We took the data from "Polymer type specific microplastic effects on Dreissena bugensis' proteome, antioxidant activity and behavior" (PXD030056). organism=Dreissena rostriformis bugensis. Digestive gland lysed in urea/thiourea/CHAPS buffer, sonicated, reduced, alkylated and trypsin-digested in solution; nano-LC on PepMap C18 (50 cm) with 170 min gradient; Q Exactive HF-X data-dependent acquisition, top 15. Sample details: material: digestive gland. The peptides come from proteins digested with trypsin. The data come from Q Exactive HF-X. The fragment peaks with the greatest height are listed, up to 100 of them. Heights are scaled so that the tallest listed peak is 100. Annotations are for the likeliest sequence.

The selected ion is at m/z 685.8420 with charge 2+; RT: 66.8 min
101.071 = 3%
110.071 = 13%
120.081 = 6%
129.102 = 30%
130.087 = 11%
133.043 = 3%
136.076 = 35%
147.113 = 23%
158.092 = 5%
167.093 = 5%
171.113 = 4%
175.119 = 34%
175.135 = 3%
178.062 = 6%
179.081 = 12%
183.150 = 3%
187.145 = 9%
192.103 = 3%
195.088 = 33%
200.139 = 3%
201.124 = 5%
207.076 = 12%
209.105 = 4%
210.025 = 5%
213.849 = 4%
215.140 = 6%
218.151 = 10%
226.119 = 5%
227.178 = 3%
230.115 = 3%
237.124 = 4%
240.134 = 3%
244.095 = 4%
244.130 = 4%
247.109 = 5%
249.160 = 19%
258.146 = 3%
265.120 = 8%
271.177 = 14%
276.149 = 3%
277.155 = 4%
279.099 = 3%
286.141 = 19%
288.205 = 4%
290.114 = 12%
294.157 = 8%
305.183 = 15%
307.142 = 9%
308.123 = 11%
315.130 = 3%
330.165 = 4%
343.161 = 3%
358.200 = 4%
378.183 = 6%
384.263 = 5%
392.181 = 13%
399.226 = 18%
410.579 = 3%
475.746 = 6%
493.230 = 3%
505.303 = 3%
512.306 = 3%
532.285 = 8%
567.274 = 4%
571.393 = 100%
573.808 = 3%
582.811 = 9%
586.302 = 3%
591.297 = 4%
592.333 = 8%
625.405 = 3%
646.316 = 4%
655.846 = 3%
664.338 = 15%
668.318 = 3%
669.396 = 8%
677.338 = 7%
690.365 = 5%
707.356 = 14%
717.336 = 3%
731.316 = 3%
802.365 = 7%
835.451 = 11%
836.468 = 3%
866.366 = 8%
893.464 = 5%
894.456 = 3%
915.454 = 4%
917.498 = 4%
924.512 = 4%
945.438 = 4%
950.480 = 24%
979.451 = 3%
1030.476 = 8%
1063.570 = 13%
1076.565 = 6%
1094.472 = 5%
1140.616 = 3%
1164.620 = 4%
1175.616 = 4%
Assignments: 147.113 (y1 +K); 218.151 (y2 +A); 305.183 (y3 +S); 505.303 (y5 +SI); 592.333 (y6 +S); 707.356 (y7 +D); 835.451 (y8 +K); 950.480 (y9 +D); 475.746 (y9 2+); 1063.570 (y10 +L); 532.285 (y10 2+); 1164.620 (y11 +T); 582.811 (y11 2+); 207.076 (b1 +[Carbamyl]-Y); 308.123 (b2 +T); 664.338 (b5 +LDK); 129.102 (y1-H2O); 130.087 (y1-NH3); 200.139 (y2-H2O); 201.124 (y2-NH3); 573.808 (y11-H2O 2+); 290.114 (b2-H2O); 646.316 (b5-H2O); 179.081 (a1); 677.338 (precursor-NH3 2+); 330.165 (internal-TLD); 136.076 (imm Y)
Hits:
1. [Carbamyl]-YTLDKDSSISAK - 0.90
Modifications: carbamylation on the N-terminus; Explained intensity: 37%; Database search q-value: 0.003; Precursor neutral mass: 1369.669 Da